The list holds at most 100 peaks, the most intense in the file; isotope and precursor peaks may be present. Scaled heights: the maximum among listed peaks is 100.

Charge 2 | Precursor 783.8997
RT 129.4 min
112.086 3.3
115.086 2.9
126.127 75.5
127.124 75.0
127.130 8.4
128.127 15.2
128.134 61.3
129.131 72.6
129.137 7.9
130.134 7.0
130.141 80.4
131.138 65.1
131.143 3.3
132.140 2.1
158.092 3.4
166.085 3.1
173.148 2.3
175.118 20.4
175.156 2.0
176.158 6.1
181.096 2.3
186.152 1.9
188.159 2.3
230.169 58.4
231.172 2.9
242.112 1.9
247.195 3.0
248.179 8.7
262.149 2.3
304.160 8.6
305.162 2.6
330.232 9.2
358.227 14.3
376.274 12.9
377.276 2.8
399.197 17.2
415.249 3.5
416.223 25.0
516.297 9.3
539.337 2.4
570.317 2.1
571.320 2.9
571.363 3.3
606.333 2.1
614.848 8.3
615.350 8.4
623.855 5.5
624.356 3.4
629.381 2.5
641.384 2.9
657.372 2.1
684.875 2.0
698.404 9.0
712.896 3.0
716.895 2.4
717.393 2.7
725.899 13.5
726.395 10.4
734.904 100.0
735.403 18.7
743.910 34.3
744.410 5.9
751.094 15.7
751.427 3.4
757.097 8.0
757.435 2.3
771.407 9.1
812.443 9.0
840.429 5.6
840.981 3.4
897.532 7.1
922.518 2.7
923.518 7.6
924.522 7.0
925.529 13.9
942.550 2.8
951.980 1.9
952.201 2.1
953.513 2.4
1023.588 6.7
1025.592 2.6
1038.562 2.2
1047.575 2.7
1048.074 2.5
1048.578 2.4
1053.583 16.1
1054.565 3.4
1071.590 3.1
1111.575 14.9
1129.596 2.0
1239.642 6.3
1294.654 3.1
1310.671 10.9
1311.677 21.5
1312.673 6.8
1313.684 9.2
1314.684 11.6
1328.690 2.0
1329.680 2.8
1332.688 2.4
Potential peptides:
#1 (+229.16)-QGTLS(+79.97)GGLQPGSR [0.99]
PTMs: a TMT 6/10/11-plex tag on the N-terminus and phosphorylation on S5
Chemical formula: C59[13C]4H109N19[15N]O24P
Mass error: +5.3 ppm
Explained intensity: 71%
Bonds covered: 9 of 12
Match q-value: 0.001
Protein match: Guanylate cyclase domain-containing protein (CHLRE_01g030500v5, A0A2K3E6N8)
Protein positions: 1154-1166
Annotated peaks: 175.118 -> y1 | 262.149 -> y2 | 416.223 -> y4 | 657.372 -> y6 | 771.407 -> y8 | 358.227 -> b1 | 415.249 -> b2 | 516.297 -> b3 | 629.381 -> b4 | 158.092 -> y1-NH3 | 399.197 -> y4-NH3 | 840.429 -> y9-H3PO4 | 953.513 -> y10-H3PO4 | 1054.565 -> y11-H3PO4 | 1111.575 -> y12-H3PO4 | 698.404 -> b5-H3PO4 | 812.443 -> b7-H3PO4 | 925.529 -> b8-H3PO4 | 1053.583 -> b9-H3PO4 | 330.232 -> a1 | 734.904 -> p-H3PO4 2+ | 242.112 -> int. PGS | 112.086 -> imm R-NH3 | 230.169 -> intact tag | 126.127 -> tag reporter | 127.124 -> tag reporter | 127.130 -> tag reporter | 128.127 -> tag reporter | 128.134 -> tag reporter | 129.131 -> tag reporter | 129.137 -> tag reporter | 130.134 -> tag reporter | 130.141 -> tag reporter | 131.138 -> tag reporter | 131.143 -> tag reporter | 132.140 -> tag reporter iso1 | 231.172 -> intact tag iso1 | 735.403 -> p-H3PO4 2+ iso1

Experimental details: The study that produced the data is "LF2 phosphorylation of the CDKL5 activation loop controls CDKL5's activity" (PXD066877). The analysed material came from Chlamydomonas reinhardtii. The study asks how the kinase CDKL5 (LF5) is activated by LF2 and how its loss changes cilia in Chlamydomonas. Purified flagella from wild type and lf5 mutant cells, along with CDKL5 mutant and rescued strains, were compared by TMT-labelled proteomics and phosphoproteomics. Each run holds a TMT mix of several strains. Conditions of this sample: method: TMT 6-plex, Q Exactive Plus. Protein cleavage by trypsin. Fragmentation type: HCD.